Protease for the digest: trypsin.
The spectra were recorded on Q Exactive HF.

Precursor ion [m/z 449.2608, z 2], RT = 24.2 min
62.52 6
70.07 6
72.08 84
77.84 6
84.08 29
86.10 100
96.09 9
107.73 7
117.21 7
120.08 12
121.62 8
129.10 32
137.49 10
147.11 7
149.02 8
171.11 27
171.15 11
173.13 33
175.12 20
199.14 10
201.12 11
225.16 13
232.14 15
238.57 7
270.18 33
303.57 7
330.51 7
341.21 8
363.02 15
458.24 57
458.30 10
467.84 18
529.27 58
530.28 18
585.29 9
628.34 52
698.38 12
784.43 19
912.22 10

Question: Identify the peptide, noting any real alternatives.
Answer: LGVVAPEGR
Confidence: 99%
Other candidates: none in contention

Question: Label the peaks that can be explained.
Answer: imm L/I = 86.10 | imm V = 72.08 | y5 = 529.27 | y4 = 458.24 | y6 = 628.34 | b3 = 270.18 | b2 = 171.11 | y1 = 175.12 | y8 = 784.43 | y2 = 232.14 | int VV-28 = 171.15 | int VV = 199.14 | imm P = 70.07

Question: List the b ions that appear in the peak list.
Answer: b2 and b3.